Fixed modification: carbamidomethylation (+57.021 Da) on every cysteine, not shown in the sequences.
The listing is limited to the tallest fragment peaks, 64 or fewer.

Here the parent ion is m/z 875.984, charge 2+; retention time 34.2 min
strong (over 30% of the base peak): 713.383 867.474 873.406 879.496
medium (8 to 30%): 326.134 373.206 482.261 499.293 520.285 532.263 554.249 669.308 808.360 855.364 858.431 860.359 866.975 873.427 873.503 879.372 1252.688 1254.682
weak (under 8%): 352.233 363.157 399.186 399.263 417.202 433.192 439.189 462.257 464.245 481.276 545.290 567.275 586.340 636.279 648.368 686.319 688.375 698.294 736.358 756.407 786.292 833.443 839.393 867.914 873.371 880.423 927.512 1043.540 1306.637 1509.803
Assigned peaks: {"y_5": 545.290, "y_7": 713.383, "y_9": 927.512, "y_12": 1252.688, "y_14": 1509.803, "b_4": 499.293, "b_3-H2O": 352.233, "b_4-H2O": 481.276, "b_4-NH3": 482.261, "precursor-H2O(2+)": 866.975, "precursor-NH3(2+)": 867.474, "int PATE": 399.186, "int PAPATE": 567.275}
Interpretation: QLKEPIDTIPAPATEK [0.90]
Elemental formula: C78H131N19O26; Monoisotopic mass: 1749.9513 Da; Share of listed intensity explained: 43%; Bonds covered: 5 of 15; Precursor neutral mass: 1749.953 Da

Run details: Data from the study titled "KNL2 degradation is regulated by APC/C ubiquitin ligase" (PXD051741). Derived from Arabidopsis thaliana. Protease used: trypsin. The spectra were recorded on maXis.